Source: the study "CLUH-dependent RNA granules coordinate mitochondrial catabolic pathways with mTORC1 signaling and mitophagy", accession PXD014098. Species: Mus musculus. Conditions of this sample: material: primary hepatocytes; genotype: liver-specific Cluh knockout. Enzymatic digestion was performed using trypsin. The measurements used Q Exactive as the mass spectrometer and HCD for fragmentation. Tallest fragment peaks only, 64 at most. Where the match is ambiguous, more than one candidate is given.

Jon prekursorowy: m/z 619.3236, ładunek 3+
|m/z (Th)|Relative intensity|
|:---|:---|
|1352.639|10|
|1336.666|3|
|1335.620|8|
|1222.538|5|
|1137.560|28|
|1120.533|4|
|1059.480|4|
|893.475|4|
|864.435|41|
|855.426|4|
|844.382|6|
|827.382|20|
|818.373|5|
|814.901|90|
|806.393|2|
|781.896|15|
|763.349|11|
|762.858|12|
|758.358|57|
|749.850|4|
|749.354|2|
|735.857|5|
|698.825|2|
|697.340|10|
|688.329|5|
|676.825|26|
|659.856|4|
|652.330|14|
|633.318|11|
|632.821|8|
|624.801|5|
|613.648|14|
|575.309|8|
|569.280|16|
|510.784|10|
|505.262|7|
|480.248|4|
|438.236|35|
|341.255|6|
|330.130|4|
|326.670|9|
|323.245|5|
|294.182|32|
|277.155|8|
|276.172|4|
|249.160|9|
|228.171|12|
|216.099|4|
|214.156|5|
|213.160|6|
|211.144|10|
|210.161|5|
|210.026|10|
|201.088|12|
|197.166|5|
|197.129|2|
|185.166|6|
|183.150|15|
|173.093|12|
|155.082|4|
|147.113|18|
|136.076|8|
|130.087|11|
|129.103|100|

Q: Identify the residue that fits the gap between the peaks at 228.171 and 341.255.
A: The difference is 113.084, which corresponds to leucine or isoleucine (L/I), residue mass 113.084.

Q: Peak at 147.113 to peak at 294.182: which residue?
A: The peaks are 147.069 apart, matching phenylalanine (F) with residue mass 147.068.

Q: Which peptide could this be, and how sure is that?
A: KVIYSQPSTRSEGEFK, very strong, 99%

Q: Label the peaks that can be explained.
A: y1-H2O+ 129.103; y1-NH3+ 130.087; immonium Y 136.076; y1+ 147.113; VI-CO internal 185.166; b2-H2O+ 210.161; b2-NH3+ 211.144; VI internal 213.160; SQ internal 216.099; b2+ 228.171; y2-H2O+ 276.172; y2-NH3+ 277.155; y2+ 294.182; b3-H2O+ 323.245; b3+ 341.255; y4+ 480.248; y10++ 569.280; precursor-NH3+++ 613.648; y11-NH3++ 624.801; y11++ 633.318; y12++ 676.825; y13-H2O++ 749.354; y13-NH3++ 749.850; y13++ 758.358; b14++ 781.896; y14-NH3++ 806.393; y14++ 814.901; b15++ 855.426; y15++ 864.435; y10-NH3+ 1120.533; y10+ 1137.560; y12-NH3+ 1335.620; y12+ 1352.639

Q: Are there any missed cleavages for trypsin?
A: Missed cleavages: 2; C-terminal to K1 and R10.

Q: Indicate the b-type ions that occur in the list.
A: b2, b3, b14 and b15.

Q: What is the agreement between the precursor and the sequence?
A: The m/z should be 619.3231 in theory, so the error is +0.8 ppm.